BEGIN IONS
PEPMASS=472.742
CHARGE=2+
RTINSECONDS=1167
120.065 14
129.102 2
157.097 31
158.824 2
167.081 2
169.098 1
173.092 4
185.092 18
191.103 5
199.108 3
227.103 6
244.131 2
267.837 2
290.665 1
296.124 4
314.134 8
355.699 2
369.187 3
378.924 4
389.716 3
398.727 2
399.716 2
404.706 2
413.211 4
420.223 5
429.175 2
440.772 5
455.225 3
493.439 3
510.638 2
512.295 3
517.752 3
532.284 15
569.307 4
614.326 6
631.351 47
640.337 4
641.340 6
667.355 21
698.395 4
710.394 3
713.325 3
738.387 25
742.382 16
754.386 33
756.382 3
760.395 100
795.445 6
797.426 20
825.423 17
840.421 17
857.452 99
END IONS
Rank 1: SPEVRANAT [secure]
Share of listed intensity explained: 84%
Bond coverage: 8 of 8
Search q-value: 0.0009
Protein: Protein lin-7 homolog C (LIN7C, Q9NUP9)
Position in protein: 66-74
Organism: Homo sapiens
Peak annotations:
m/z 760.40: y(7)
m/z 857.45: y(8)
m/z 631.35: y(6)
m/z 754.39: b(7)
m/z 157.10: a(2)
m/z 667.36: int. PEVRAN
m/z 797.43: a(8)
m/z 185.09: b(2)
m/z 840.42: y(8)-NH3
m/z 825.42: b(8)
m/z 742.38: y(7)-H2O
m/z 532.28: y(5)
m/z 120.07: y(1)
m/z 314.13: b(3)
m/z 227.10: int. PE
m/z 614.33: y(6)-NH3
m/z 191.10: y(2)
m/z 420.22: y(8)-H2O++
m/z 173.09: y(2)-H2O
m/z 569.31: b(5)
m/z 296.12: b(3)-H2O
m/z 640.34: b(6)
m/z 199.11: int. PE-CO
m/z 369.19: b(7)-NH3++
m/z 404.71: b(8)-NH3++
m/z 167.08: b(2)-H2O

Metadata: Sampled organism(s): Homo sapiens. The sample: strain: C1R.B*07:02; material: B-lymphoblastoid cells; genotype: transfected with HLA-B*07:02; treatment: uninfected; extract: HLA class I peptides immunopurified with W6/32 antibody; fraction: pool 4. Digestion enzyme: none used. Note that the instrument was Q Exactive.